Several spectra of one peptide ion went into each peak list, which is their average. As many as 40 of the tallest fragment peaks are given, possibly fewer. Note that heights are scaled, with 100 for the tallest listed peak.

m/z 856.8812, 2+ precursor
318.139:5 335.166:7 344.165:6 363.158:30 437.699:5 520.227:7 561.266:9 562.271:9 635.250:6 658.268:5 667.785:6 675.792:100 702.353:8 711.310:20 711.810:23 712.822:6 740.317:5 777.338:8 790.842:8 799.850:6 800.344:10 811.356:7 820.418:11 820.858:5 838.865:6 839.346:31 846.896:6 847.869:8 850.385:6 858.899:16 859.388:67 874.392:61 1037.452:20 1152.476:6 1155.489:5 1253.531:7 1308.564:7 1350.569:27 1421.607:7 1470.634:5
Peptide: AGYAPTDYPSEAEWR
Est. probability: 0.99
Molecular formula: C77H105N19O26 | Monoisotopic mass: 1711.7478 Da | Explained intensity: 65% | Bond coverage: 8 of 14
Ions assigned:
  335.166 a4
  344.165 y2-NH3
  363.158 b4
  437.699 y7^2
  561.266 b6
  658.268 b7-H2O
  675.792 y11^2
  711.310 y12^2
  711.810 y12^2 isotope
  777.338 y6
  811.356 a8
  839.346 b8
  847.869 precursor-H2O^2
  874.392 y7
  1037.452 y8
  1152.476 b11
  1253.531 y10
  1350.569 y11
  1421.607 y12

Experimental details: Taxon: Zea mays. The peptide ions were fragmented by CID.